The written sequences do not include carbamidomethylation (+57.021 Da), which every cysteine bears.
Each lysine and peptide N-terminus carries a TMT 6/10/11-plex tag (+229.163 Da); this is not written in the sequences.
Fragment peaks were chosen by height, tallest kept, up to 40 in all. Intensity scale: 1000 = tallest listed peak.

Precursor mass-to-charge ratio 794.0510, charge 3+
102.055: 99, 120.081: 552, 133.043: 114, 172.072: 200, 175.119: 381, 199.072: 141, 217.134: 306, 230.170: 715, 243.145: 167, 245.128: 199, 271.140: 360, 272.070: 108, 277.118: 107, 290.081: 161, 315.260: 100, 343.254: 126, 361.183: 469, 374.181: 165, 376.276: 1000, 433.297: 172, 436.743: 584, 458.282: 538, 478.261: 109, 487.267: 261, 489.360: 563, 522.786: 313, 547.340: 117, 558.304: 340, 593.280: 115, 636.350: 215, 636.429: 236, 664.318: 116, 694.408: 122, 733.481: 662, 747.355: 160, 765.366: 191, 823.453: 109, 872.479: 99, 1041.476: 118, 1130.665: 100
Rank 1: DTM[Oxidation]ATFECETSEPFIK
Chance of being right: 99%
Runners-up: -
Mods: oxidation on M3
Formula: C98[13C]8H164N20[15N]2O35S2
Calculated monoisotopic mass: 2379.1380 Da
Matched intensity: 43%
Protein: Titin (Ttn, A2ASS6)
Protein's organism: Mus musculus
Measured neutral mass: 2379.131 Da
Order not fixed by the main ion series: D1-M3, F6-E7, C8-E12
Assigned peaks: immonium E = 102.055 | immonium F = 120.081 | immonium C(cam) = 133.043 | cleaved tag = 230.170 | y1 = 376.276 | y2 = 489.360 | b3 = 593.280 | y3 = 636.429 | b4 = 664.318 | y4 = 733.481 | b5-H2O = 747.355 | b5 = 765.366 | b7 = 1041.476

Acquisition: In terms of species, the sample is from Mus musculus. Recorded for this sample: strain: C57BL/6 background; material: tibialis anterior muscle; health: mixed: healthy and Duchenne muscular dystrophy models; multiplexed genotypes: wild type, mdx, mdx52 (3 mice each); fraction: IEF fraction 17. Digested with trypsin. Note that the data were acquired on Q Exactive with HCD fragmentation.